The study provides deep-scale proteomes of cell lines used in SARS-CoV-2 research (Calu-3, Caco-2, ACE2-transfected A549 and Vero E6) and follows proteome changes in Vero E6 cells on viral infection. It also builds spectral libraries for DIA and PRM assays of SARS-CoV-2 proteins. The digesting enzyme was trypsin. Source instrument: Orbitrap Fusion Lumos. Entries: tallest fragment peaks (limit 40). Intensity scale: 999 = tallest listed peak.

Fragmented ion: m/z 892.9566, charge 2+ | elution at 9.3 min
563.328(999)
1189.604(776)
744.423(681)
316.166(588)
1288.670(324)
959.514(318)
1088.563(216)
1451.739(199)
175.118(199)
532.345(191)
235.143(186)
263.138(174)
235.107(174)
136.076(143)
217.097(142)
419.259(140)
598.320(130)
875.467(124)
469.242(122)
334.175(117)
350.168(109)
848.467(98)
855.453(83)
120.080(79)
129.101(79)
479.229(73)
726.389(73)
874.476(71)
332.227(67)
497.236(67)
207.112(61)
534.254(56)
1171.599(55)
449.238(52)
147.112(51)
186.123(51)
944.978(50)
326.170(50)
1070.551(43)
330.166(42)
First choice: FSVYVTESQPDLSGKK
Probability correct: 0.99
Alternative assignments: none
Monoisotopic mass: 1783.8992 Da | Precursor error: -0.3 ppm | Intensity explained: 77% | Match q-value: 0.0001 | Neutral mass: 1783.899 Da | Residues whose order the peaks leave open: F1-S2, S8-Q9, P10-D11, G14-K15
Fragment annotation: y1+ 147.11; y3+ 332.23; y4+ 419.26; y5+ 532.35; y7+ 744.42; y9+ 959.51; y10+ 1088.56; y11+ 1189.60; y12+ 1288.67; y13+ 1451.74; b2+ 235.11; b3+ 334.18; b4+ 497.24; y1-H2O+ 129.10; y8-NH3+ 855.45; y10-H2O+ 1070.55; y11-H2O+ 1171.60; b2-H2O+ 217.10; b3-H2O+ 316.17; b4-H2O+ 479.23; a2+ 207.11; a4+ 469.24; int GK 186.12; int VY-CO 235.14; int VY 263.14; int PDL 326.17; int VTE 330.17; int SVY 350.17; int SVYV 449.24; int PDLSGK 598.32; Imm-F 120.08; Imm-Y 136.08